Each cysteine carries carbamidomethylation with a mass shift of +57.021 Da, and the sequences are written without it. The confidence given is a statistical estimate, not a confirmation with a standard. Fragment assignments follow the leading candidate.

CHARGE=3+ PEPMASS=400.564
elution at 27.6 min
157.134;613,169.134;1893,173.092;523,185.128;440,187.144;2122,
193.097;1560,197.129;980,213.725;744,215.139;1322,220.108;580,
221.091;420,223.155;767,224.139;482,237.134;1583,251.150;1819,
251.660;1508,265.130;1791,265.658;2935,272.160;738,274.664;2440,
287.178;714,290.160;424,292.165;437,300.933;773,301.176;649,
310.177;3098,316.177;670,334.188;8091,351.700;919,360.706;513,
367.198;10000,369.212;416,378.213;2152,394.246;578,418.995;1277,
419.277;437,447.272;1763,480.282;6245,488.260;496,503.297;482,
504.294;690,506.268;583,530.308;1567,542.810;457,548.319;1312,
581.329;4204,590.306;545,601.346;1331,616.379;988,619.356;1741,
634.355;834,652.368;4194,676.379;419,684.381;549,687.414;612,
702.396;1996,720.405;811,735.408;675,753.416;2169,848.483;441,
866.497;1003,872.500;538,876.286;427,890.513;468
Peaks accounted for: y_2+ (310.177), y_3+ (367.198), y_4+ (480.282), y_5+ (581.329), y_6+ (652.368), y_7+ (753.416), y_8+ (866.497), b_2+ (197.129), b_3+ (334.188), b_4+ (447.272), b_4++ (224.139), b_5+ (548.319), b_5++ (274.664), b_6+ (619.356), b_7+ (720.405), b_7++ (360.706), b_9+ (890.513), y_2-H2O+ (292.165), y_6-H2O+ (634.355), y_7-H2O+ (735.408), y_8-H2O+ (848.483), y_10-H2O++ (542.810), b_3-H2O+ (316.177), b_5-H2O+ (530.308), b_5-H2O++ (265.658), b_6-H2O+ (601.346), b_6-H2O++ (301.176), b_7-H2O+ (702.396), b_7-H2O++ (351.700), b_9-H2O+ (872.500), a_2+ (169.134), a_4+ (419.277), internal TA (173.092), internal LT-CO (187.144), internal GY-CO (193.097), internal LT (215.139), internal GY (221.091), internal HL-CO (223.155), internal VH (237.134), internal HL (251.150), internal TLG (272.160)
Match: PVHLTATLGYK [very strong]
Molecular formula: C56H90N14O15 | Theoretical neutral mass: 1198.6710 Da | Bonds covered: 8 of 10 | Order not fixed by the main ion series: P1-V2, Y10-K11

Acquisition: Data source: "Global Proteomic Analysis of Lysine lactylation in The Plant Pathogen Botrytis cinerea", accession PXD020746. Sample conditions: organism: Botrytis cinerea; strain: B05.10; material: mycelium; genotype: wild type; medium: YEPD; extract: anti-lactyllysine enriched tryptic peptides. Peptides were generated by digestion with trypsin. Fragmentation was carried out by HCD, with Q Exactive HF as the instrument.